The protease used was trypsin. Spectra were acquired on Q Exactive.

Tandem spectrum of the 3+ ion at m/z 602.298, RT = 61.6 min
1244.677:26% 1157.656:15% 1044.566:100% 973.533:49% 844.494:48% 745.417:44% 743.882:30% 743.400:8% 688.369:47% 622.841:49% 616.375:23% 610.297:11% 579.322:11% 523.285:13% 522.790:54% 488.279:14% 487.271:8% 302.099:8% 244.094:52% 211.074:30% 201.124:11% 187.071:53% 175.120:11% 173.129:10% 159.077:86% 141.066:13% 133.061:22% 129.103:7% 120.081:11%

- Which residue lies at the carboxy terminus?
  Arginine (R).

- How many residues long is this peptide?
  Length: 16 residues.

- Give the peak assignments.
  175.120 y1 +R
488.279 y4 +ELA
616.375 y5 +K
745.417 y6 +E
844.494 y7 +V
973.533 y8 +E
487.271 y8^2
1044.566 y9 +A
522.790 y9^2
1157.656 y10 +I
579.322 y10^2
1244.677 y11 +S
622.841 y11^2
688.369 y12^2 +M
187.071 b2 +DA
302.099 b3 +D
743.400 y13-18^2
743.882 y13-17^2
159.077 a2
173.129 SI-28 internal
201.124 SI internal
244.094 DQ internal

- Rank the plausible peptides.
  DADQMSIAEVEKELAR [99%]

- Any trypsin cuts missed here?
  The peptide has 1, after K12.